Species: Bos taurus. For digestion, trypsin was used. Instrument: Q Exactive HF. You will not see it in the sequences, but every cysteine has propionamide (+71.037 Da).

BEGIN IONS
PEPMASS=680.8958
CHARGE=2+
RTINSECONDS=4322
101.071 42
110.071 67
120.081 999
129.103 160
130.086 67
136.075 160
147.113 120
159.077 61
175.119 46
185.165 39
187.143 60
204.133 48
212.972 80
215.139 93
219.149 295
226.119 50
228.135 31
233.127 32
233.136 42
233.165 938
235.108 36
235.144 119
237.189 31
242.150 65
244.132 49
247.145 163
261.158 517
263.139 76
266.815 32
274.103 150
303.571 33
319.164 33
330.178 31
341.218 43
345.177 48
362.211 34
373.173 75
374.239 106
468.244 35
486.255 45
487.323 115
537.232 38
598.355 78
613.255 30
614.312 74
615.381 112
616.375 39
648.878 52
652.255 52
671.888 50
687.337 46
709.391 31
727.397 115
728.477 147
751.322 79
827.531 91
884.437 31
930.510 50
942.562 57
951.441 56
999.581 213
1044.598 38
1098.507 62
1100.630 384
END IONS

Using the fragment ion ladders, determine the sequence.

The neutral mass calculated from the precursor m/z 680.8958 and charge 2+ is 1359.777 Da.

y ladder, starting at 19.018 for water plus a proton, read from the C-terminus:
y1 147.113: +128.095 = K
y3 374.239: +227.126 = a gap, perhaps A + R, or L/I + N, or Q + V
y4 487.323: +113.084 = L/I
y5 615.381: +128.058 = Q
y6 728.477: +113.096 = L/I
y7 827.531: +99.054 = V
y8 942.562: +115.031 = D
y9 999.581: +57.019 = G
Beyond the last y ion, up to the whole peptide (MH+): 361.20 = a gap, not read here

Start at 1.007 (a proton) and follow the b series from the N-terminus:
b2 261.158: +260.151 = a gap, perhaps F + L/I
b3 362.211: +101.053 = T
b(n) 1100.630: +738.419 = a gap, not read here
Step from the last b ion to MH+ less water: 242.14 = a gap, perhaps E + L/I, or K + N

The complement of y 374.239 lies 113.08 from b 1100.630: L/I
The complement of y 147.113 lies 114.05 from b 1100.630: N

Putting the steps together: (260.151 Da)TGDVLQLLNK. This is not a full sequence. Each L may be isoleucine.

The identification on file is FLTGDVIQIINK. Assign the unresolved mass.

Gap 260.151 -> FL (260.152)
Total: 1359.776 Da calculated, 1359.777 Da from the precursor.

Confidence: very strong
Peak annotations: immonium F at 120.081, a2 at 233.165, b2 at 261.158, b10 at 1100.630, y9 at 999.581, y1-H2O at 129.103, internal TGD at 274.103, y6 at 728.477, y1 at 147.113, y4 at 487.323, y5 at 615.381, y3 at 374.239, internal LT at 215.139, y7 at 827.531, y5-NH3 at 598.355, internal TGDV at 373.173, y1-NH3 at 130.086, internal IQ at 242.150, internal TG at 159.077, internal LT-CO at 187.143, y8 at 942.562, precursor-H2O²⁺ at 671.888, y2-NH3 at 244.132, internal VIQ at 341.218, immonium Q at 101.071, b3 at 362.211, internal IN at 228.135